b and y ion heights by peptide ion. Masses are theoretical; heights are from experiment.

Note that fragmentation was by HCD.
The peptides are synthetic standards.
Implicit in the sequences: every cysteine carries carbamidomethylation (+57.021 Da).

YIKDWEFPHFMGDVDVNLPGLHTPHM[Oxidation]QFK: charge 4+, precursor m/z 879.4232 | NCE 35
147.113 20 y1
277.155 31 b2
294.181 21 y2
422.240 13 y3
455.221 8 b10 3+
520.277 29 b4
569.275 20 y4
577.792 5 y9 2+
608.793 29 b9 2+
654.830 40 y11 2+
655.328 35 y17 3+
682.327 10 b10 2+
706.334 47 y5
711.372 9 y12 2+
768.393 12 y13 2+
803.387 100 y6
812.724 8 y21 3+
833.872 16 b13 2+
835.398 25 b6
904.435 29 y7
940.919 31 b15 2+
982.467 20 b7
1041.493 20 y8
1047.475 16 b17 2+
1308.652 51 y11

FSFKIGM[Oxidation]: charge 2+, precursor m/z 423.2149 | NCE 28
166.053 21 y1
223.075 24 y2
235.108 35 b2
306.165 1 y5 2+
336.159 35 y3
349.681 2 y6 2+
464.254 46 y4
611.322 93 y5
623.355 3 b5
698.354 100 y6

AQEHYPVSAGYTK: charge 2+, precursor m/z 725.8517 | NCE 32
147.113 11 y1
200.103 16 b2
248.160 22 y2
329.146 4 b3
411.224 6 y3
466.204 35 b4
468.245 13 y4
520.743 2 b10 2+
539.282 8 y5
561.783 16 y10 2+
602.275 7 b11 2+
626.304 26 y11 2+
626.314 26 y6
629.268 44 b5
652.799 2 b12 2+
690.333 3 y12 2+
725.383 14 y7
822.436 100 y8
825.389 7 b7
912.421 3 b8
983.458 3 b9
985.499 38 y9
1040.480 14 b10
1122.558 12 y10
1203.543 9 b11
1251.600 9 y11
1304.591 3 b12

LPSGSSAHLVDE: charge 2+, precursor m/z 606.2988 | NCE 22
148.060 5 y1
211.144 12 b2
263.087 21 y2
298.176 4 b3
355.198 2 b4
362.156 7 y3
369.182 8 b8 2+
425.725 26 b9 2+
442.230 1 b5
475.259 47 b10 2+
501.230 3 y10 2+
529.262 1 b6
532.772 43 b11 2+
549.757 100 y11 2+
600.299 2 b7
612.299 3 y5
683.336 1 y6
737.358 8 b8
770.368 2 y7
850.442 10 b9
857.400 2 y8
914.421 5 y9
949.510 11 b10
1001.453 20 y10
1064.537 1 b11
1098.506 6 y11

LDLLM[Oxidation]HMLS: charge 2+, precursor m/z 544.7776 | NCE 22
106.050 12 y1
219.134 15 y2
229.118 39 b2
342.202 24 b3
350.174 2 y3
370.194 3 b6 2+
430.722 29 y7 2+
435.714 44 b7 2+
455.286 6 b4
487.233 12 y4
488.236 4 y8 2+
492.256 100 b8 2+
602.322 3 b5
634.269 26 y5
739.381 7 b6
747.353 34 y6
860.437 47 y7
870.421 58 b7
975.464 24 y8
983.505 17 b8

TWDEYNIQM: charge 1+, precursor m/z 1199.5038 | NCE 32
278.117 100 y2
288.134 74 b2
391.201 27 y3
403.161 100 b3
532.204 59 b4
695.267 19 b5
809.310 19 b6
922.394 21 b7